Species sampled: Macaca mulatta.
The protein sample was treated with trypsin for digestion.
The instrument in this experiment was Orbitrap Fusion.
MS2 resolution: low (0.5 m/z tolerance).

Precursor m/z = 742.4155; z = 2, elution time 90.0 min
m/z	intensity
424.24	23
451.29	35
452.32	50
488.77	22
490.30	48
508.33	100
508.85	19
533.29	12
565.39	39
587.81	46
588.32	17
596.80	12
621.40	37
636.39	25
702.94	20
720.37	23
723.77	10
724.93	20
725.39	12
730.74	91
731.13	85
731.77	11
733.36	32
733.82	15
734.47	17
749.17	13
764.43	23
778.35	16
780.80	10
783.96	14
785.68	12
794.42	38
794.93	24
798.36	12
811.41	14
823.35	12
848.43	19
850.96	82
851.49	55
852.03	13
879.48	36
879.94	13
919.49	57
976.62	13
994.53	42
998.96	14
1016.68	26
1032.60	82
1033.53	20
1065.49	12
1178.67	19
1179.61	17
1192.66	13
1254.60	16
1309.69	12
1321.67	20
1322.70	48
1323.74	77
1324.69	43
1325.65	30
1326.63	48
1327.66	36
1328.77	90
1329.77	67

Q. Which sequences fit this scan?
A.
1. [TMTpro]-FLAQTEALMR: very strong

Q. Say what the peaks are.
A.
| m/z | ion |
|---|---|
| 424.24 | a1 |
| 452.32 | b1 |
| 490.30 | y4 |
| 565.39 | b2 |
| 636.39 | b3 |
| 720.37 | y6 |
| 733.36 | p-18^2 |
| 764.43 | b4 |
| 848.43 | y7 |
| 919.49 | y8 |
| 976.62 | b6-18 |
| 994.53 | b6 |
| 1032.60 | y9 |
| 1033.53 | y9+i |
| 1065.49 | b7 |
| 1178.67 | b8 |
| 1179.61 | b8+i |
| 1309.69 | b9 |

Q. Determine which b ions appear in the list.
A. b1, b2, b3, b4, b6, b7, b8 and b9.

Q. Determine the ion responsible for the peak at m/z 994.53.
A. m/z 994.53 = b6; the first 6 residues (FLAQTE), charge 1+.

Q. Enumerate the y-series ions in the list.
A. y4, y6, y7, y8 and y9.